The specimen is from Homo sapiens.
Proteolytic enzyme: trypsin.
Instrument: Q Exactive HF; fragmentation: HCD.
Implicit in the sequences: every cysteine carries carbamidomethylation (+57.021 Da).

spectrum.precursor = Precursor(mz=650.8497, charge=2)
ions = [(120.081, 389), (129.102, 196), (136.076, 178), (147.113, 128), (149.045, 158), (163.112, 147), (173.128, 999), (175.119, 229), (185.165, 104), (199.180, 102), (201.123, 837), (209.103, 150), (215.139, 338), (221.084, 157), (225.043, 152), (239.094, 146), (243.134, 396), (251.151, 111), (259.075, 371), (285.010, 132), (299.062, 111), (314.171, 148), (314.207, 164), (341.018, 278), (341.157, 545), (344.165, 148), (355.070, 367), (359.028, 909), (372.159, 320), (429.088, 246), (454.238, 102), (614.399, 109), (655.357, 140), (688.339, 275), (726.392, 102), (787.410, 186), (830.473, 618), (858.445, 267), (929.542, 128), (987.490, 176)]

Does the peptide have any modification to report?
Yes. What should be reported: cyclisation to pyroglutamate on the N-terminus and oxidation on M2.

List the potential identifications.
* [Gln->pyro-Glu]-QM[Oxidation]LVSEVNLLR (prob. 99%)

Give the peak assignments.
175.119 (y1) | 614.399 (y5) | 830.473 (y7) | 929.542 (y8) | 259.075 (b2) | 372.159 (b3) | 344.165 (a3)